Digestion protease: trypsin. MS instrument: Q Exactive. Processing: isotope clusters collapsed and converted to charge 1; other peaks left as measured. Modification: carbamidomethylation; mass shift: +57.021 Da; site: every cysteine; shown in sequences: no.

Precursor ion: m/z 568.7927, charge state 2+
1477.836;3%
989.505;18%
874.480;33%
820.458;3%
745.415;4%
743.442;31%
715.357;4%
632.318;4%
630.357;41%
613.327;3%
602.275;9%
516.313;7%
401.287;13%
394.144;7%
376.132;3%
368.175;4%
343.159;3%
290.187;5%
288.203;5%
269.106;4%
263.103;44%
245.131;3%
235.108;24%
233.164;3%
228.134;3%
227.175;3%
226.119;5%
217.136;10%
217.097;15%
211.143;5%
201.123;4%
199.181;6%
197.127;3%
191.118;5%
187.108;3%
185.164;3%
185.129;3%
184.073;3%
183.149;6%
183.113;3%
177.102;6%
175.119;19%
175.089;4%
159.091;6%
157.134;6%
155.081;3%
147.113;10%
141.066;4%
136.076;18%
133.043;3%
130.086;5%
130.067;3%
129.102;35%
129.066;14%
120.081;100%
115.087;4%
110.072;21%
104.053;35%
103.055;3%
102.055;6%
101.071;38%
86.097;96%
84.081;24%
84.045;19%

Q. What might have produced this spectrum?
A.
- FDMLNDLIR, secure

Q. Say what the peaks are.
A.
86.097,imm L/I
104.053,imm M
120.081,imm F
175.119,y1
199.181,internal-LI-CO
217.136,internal-ML-CO
227.175,internal-LI
228.134,internal-LN
235.108,a2
245.131,internal-ML
263.103,b2
288.203,y2
343.159,internal-LND
376.132,b3-H2O
394.144,b3
401.287,y3
516.313,y4
613.327,y5-NH3
630.357,y5
743.442,y6
874.480,y7
989.505,y8

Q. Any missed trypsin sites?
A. None.

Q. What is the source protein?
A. Uncharacterized protein (NEMVEDRAFT_v1g242245, A7S1R9), residues 292 to 300.

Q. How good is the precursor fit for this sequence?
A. Against the calculated m/z of 568.7921, the error is +1.1 ppm.